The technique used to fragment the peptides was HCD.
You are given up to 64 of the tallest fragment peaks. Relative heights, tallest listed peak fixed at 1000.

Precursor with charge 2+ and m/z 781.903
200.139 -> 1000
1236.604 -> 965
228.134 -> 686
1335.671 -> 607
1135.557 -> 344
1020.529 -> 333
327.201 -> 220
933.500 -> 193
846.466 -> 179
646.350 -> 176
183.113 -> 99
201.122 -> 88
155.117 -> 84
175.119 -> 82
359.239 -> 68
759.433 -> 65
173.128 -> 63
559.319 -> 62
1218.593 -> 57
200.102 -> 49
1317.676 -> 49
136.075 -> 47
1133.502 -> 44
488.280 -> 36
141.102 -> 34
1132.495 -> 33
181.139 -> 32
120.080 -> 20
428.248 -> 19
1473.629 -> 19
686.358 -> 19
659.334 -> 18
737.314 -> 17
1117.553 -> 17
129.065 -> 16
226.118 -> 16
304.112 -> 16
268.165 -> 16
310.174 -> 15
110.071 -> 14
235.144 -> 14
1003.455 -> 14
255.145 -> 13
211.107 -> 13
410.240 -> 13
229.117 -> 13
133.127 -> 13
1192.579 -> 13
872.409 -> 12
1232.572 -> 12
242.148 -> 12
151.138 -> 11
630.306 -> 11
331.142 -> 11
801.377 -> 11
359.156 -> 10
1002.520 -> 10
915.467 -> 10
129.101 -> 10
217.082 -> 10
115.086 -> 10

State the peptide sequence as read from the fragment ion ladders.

The 2+ precursor at m/z 781.903 corresponds to a neutral mass of 1561.791 Da.

In the y series, reading runs from the C-terminus and begins at water plus a proton (19.018):
y1 175.119: +156.101 = R
y3 359.239: +184.120 = possibly A + L/I (order not shown)
y4 488.280: +129.041 = E
y5 559.319: +71.039 = A
y6 646.350: +87.031 = S
y7 759.433: +113.083 = L/I
y8 846.466: +87.033 = S
y9 933.500: +87.034 = S
y10 1020.529: +87.029 = S
y11 1135.557: +115.028 = D
y12 1236.604: +101.047 = T
y13 1335.671: +99.067 = V
Whole peptide (MH+) minus the last y ion: 227.13 = possibly A + R, or L/I + N, or Q + V (order not shown)

b series, N-terminal residue first, counted from a proton (1.007):
b2 228.134: +227.127 = possibly A + R, or L/I + N, or Q + V (order not shown)
b3 327.201: +99.067 = V
b4 428.248: +101.047 = T
b6 630.306: +202.058 = possibly A + M, or D + S (order not shown)

Combined: [227.127 Da]VTDSSSLSAE[184.120 Da]R. These steps give only the mass of each gap. I and L are not distinguished.

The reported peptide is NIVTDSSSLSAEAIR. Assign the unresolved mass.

227.127 = NI (calculated 227.127)
184.120 = AI (calculated 184.121)
Its calculated mass is 1561.795 Da, and the precursor gives 1561.791.

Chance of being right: 0.99
Annotated peaks:
200.139: a2
1236.604: y12
228.134: b2
1335.671: y13
1135.557: y11
1020.529: y10
327.201: b3
933.500: y9
846.466: y8
646.350: y6
183.113: int VT-H2O
201.122: int VT
175.119: y1
359.239: y3
759.433: y7
173.128: int VT-CO
559.319: y5
1218.593: y12-H2O
488.280: y4
428.248: b4
659.334: y13-H2O^2
1117.553: y11-H2O
304.112: int TDS
310.174: b3-NH3
211.107: b2-NH3
410.240: b4-H2O
630.306: b6
359.156: int SAEA
1002.520: y10-H2O
217.082: int TD